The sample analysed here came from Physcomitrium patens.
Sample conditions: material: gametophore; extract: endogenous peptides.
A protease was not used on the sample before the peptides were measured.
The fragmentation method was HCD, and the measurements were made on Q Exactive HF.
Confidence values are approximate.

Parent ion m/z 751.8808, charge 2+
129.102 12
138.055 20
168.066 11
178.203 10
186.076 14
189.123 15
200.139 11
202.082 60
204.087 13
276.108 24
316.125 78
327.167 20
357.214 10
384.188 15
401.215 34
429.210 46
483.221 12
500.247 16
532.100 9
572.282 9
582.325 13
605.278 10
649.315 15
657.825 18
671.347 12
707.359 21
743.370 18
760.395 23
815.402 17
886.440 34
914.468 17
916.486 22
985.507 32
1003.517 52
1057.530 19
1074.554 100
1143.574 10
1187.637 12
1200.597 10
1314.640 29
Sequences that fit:
1. SNNIASGVKSNAGNVA | 99%
Error: -1.0 ppm | Share of listed intensity explained: 69% | Backbone bonds with an ion: 10 of 15 | Source protein: Uncharacterized protein (LOC112281944, A9RJU4) | Protein's organism: Physcomitrium patens | Precursor neutral mass: 1501.747 Da
Identified fragments:
| m/z | ion |
|---|---|
| 189.123 | y2 |
| 202.082 | b2 |
| 316.125 | b3 |
| 401.215 | a4 |
| 429.210 | b4 |
| 483.221 | b5-NH3 |
| 500.247 | b5 |
| 649.315 | b14-NH3 2+ |
| 657.825 | b14 2+ |
| 707.359 | b15 2+ |
| 743.370 | b8 |
| 760.395 | y8 |
| 916.486 | y10 |
| 985.507 | y11-H2O |
| 1003.517 | y11 |
| 1057.530 | y12-NH3 |
| 1074.554 | y12 |
| 1143.574 | b12 |
| 1187.637 | y13 |
| 1200.597 | b13 |
| 1314.640 | b14 |